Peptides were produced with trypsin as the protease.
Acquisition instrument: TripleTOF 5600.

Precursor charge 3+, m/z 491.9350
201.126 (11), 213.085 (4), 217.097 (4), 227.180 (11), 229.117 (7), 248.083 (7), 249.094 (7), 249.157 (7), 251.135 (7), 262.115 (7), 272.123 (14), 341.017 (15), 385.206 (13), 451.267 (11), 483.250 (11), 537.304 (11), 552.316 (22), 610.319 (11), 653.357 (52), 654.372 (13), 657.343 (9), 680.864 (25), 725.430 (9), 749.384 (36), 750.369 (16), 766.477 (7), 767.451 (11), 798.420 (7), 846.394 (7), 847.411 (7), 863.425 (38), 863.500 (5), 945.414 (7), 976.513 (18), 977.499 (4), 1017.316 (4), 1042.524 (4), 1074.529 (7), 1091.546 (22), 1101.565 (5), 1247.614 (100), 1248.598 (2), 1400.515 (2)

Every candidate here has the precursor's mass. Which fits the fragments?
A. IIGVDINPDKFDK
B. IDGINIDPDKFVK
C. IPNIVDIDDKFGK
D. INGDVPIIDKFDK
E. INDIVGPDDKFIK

A, peptide IIGVDINPDKFDK.

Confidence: 0.99
Explained peaks:
201.126  internal-DI-CO
227.180  b_2
229.117  internal-DI
272.123  internal-GVD
537.304  y_4
680.864  y_12^2
725.430  b_7
749.384  y_6
846.394  y_7-NH3
863.425  y_7
976.513  y_8
1074.529  y_9-NH3
1091.546  y_9
1247.614  y_11